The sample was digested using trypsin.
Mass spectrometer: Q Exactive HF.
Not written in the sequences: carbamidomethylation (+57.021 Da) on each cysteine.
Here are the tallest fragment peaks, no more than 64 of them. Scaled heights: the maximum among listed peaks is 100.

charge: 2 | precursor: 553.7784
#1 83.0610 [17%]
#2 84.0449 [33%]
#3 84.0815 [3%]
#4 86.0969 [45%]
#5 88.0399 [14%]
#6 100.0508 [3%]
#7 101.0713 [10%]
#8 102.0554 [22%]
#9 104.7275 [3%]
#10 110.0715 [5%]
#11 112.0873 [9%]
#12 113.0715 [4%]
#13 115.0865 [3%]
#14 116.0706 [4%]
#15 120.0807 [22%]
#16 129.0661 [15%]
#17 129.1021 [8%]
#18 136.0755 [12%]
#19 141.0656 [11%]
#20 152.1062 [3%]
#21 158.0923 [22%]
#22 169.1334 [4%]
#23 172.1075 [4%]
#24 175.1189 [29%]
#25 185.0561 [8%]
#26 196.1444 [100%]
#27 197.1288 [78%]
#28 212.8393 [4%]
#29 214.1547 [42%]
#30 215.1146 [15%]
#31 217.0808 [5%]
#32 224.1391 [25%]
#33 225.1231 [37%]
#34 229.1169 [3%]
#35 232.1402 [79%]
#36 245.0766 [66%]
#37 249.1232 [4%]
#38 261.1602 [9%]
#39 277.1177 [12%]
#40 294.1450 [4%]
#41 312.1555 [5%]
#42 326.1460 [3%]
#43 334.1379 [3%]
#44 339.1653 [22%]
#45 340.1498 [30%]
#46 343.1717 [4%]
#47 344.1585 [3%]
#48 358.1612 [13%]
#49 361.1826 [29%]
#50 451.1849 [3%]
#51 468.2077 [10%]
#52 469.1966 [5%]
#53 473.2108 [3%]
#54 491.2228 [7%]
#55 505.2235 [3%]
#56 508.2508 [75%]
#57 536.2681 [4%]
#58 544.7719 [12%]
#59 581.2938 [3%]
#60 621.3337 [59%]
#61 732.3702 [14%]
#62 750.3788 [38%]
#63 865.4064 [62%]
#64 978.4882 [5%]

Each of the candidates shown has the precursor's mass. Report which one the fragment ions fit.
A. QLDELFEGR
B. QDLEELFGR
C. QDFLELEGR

Pick A, QLDELFEGR. Totals of matched b and y ions: 8 for A, 5 for B and 4 for C.

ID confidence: 0.99
Annotation: {"175.1189": "y1 +R", "232.1402": "y2 +G", "361.1826": "y3 +E", "508.2508": "y4 +F", "621.3337": "y5 +L", "750.3788": "y6 +E", "865.4064": "y7 +D", "978.4882": "y8 +L", "158.0923": "y1-NH3", "215.1146": "y2-NH3", "343.1717": "y3-H2O", "344.1585": "y3-NH3", "491.2228": "y4-NH3", "732.3702": "y6-H2O", "224.1391": "b2-H2O", "225.1231": "b2-NH3", "339.1653": "b3-H2O", "340.1498": "b3-NH3", "468.2077": "b4-H2O", "469.1966": "b4-NH3", "581.2938": "b5-H2O", "101.0713": "a1", "214.1547": "a2", "544.7719": "precursor-H2O^2", "217.0808": "internal DE-CO", "229.1169": "internal LD", "245.0766": "internal DE", "249.1232": "internal FE-CO", "261.1602": "internal LF", "277.1177": "internal FE", "334.1379": "internal FEG", "358.1612": "internal LDE", "84.0449": "Imm-E-H2O", "86.0969": "Imm-L/I", "88.0399": "Imm-D", "102.0554": "Imm-E", "112.0873": "Imm-R-NH3", "120.0807": "Imm-F"}